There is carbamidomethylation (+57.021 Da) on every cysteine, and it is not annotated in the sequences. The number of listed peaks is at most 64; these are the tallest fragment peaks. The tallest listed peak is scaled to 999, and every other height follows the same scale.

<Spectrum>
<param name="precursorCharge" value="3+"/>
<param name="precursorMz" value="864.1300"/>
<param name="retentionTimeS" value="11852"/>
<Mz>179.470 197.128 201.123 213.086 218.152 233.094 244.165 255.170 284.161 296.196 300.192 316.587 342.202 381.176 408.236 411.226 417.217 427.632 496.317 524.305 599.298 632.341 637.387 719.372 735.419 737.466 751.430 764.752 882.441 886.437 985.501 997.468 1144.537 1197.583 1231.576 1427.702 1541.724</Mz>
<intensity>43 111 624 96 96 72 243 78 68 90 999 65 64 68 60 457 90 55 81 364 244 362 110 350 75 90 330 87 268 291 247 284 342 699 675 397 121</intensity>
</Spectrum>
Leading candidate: SIVLPVVDLINPVSFDYSPSMVAK, probability 90%
Elemental formula: C120H192N26O35S | Precursor mass error: -3.2 ppm | Explained intensity: 64% | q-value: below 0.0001 | Precursor neutral mass: 2589.368 Da
Fragment assignments:
y2	218.152
y6	632.341
y7	719.372
y8	882.441
y9	997.468
y10	1144.537
y11	1231.576
y13	1427.702
y14	1541.724
b2	201.123
b3	300.192
int(PV)	197.128
int(PVS)	284.161
int(PVV)	296.196
int(DLI)	342.202
int(PVVD)	411.226
int(PVVDL)	524.305

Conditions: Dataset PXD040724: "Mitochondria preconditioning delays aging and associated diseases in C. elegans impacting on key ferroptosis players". Species of origin: Caenorhabditis elegans. The sample: material: whole worms; extract: tryptic digest of worm lysate. The protease used was trypsin. Spectrometer: Q Exactive.